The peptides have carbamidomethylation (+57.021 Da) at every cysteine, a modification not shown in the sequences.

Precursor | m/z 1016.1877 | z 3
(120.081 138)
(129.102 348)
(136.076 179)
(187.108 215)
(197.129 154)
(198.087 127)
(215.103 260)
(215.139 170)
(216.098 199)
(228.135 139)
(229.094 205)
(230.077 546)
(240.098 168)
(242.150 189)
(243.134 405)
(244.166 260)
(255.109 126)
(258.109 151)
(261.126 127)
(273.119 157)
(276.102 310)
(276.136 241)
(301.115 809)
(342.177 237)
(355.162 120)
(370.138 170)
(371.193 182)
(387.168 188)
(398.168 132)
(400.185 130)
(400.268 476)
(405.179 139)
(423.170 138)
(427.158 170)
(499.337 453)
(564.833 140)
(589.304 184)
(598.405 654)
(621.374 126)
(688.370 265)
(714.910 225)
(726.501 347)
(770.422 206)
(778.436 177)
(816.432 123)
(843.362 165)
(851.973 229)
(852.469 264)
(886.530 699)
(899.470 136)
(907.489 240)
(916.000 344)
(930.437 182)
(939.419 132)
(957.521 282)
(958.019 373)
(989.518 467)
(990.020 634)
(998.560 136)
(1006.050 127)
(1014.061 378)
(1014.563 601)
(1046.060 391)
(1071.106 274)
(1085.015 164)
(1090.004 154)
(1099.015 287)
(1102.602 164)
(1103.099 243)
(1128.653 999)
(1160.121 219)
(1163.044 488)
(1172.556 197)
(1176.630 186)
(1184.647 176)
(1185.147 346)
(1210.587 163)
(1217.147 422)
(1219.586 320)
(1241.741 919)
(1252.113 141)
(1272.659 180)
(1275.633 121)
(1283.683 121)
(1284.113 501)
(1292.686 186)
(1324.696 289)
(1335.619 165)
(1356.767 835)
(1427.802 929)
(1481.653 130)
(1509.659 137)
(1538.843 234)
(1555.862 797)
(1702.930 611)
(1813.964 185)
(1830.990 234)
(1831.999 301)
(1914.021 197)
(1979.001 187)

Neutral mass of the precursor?
A neutral mass of 3045.541 Da follows from (m/z − 1.00728) × 3.

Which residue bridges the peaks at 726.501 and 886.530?
The separation is 160.029, consistent with cysteine (C) with carbamidomethylation at residue mass 160.031.

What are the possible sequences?
VDGGASQNNLLM[+15.9949]QFQADLLECKVVRPK
ID confidence: 99%

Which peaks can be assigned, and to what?
120.081 [imm(F)], 129.102 [y1-H2O+], 187.108 [a2+], 198.087 [internal SQ-H2O], 215.103 [b2+], 215.139 [internal LE-CO], 216.098 [internal SQ], 228.135 [internal NL], 229.094 [internal NN], 230.077 [internal DGG], 243.134 [internal LE], 244.166 [y2+], 261.126 [internal LM[+15.9949]], 273.119 [internal GGAS], 276.102 [internal M[+15.9949]Q], 276.136 [internal QF], 301.115 [internal DGGA], 342.177 [internal NNL], 400.185 [b5+], 400.268 [y3+], 423.170 [internal M[+15.9949]QF], 499.337 [y4+], 564.833 [y9++], 598.405 [y5+], 621.374 [y10++], 726.501 [y6+], 778.436 [y13++], 843.362 [b9+], 851.973 [y14++], 852.469 [y14++ isotope], 886.530 [y7+], 907.489 [y15-NH3++], 916.000 [y15++], 939.419 [b10-NH3+], 957.521 [y16-CH4SO++], 958.019 [y16-CH4SO++ isotope], 989.518 [y16++], 990.020 [y16++ isotope], 1014.061 [y17-CH4SO++], 1014.563 [y17-CH4SO++ isotope], 1046.060 [y17++], 1102.602 [y18++], 1103.099 [y18++ isotope], 1128.653 [y9+], 1241.741 [y10+], 1356.767 [y11+], 1427.802 [y12+], 1538.843 [y13-NH3+], 1555.862 [y13+], 1702.930 [y14+], 1813.964 [y15-NH3+], 1830.990 [y15+], 1831.999 [y15+ isotope], 1914.021 [y16-CH4SO+]

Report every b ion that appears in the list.
b2, b5 and b9.

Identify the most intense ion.
m/z 1128.653 is assigned as y9+, that is, the last 9 residues (LECKVVRPK), charge 1+.